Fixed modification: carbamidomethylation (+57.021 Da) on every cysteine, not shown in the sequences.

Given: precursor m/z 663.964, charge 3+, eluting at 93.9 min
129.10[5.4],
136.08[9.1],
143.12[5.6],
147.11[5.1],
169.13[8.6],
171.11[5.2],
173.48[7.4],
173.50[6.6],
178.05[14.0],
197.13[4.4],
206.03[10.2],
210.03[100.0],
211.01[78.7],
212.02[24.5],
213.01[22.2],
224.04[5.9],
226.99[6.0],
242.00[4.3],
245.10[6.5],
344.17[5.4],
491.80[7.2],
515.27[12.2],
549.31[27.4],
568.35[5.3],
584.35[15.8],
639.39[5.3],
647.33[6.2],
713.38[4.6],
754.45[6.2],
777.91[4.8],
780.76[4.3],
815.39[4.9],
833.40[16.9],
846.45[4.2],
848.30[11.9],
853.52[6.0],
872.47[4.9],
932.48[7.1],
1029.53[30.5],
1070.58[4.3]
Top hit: AGSCEGGNDLPVWEYAHK (90%)
PTMs: only the fixed ones
Molecular formula: C86H124N24O29S
Monoisotopic mass: 1988.8687 Da
Share of listed intensity explained: 20%
Cleavages seen: 6 of 17
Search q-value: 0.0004
Source protein: Cathepsin Z (Ctsz, Q9WUU7)
Protein positions: 131-148
Protein's organism: Mus musculus
Measured neutral mass: 1988.870 Da
Order not fixed by the main ion series: A1-D9, E14-H17
Assigned peaks:
| m/z | ion |
|---|---|
| 1029.53 | y8 |
| 833.40 | y6 |
| 515.27 | y8++ |
| 848.30 | b9 |
| 136.08 | imm Y |
| 932.48 | y7 |
| 647.33 | y5 |
| 147.11 | y1 |
| 815.39 | y6-H2O |

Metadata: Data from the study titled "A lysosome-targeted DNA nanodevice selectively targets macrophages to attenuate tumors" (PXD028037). Species sampled: Mus musculus. The study asks why tumor-associated macrophages cross-present antigens poorly, linking this to hyperactive lysosomal cysteine protease activity, and tests a lysosome-targeted DNA nanodevice (E64-DNA) that inhibits these proteases in mouse tumor models. Proteomics compared whole-cell lysates of M1 and M2 bone marrow-derived macrophages and sorted M1-like and M2-like tumor-associated macrophages. Digest: trypsin. Acquisition details: instrument Orbitrap Fusion Lumos, fragmentation HCD.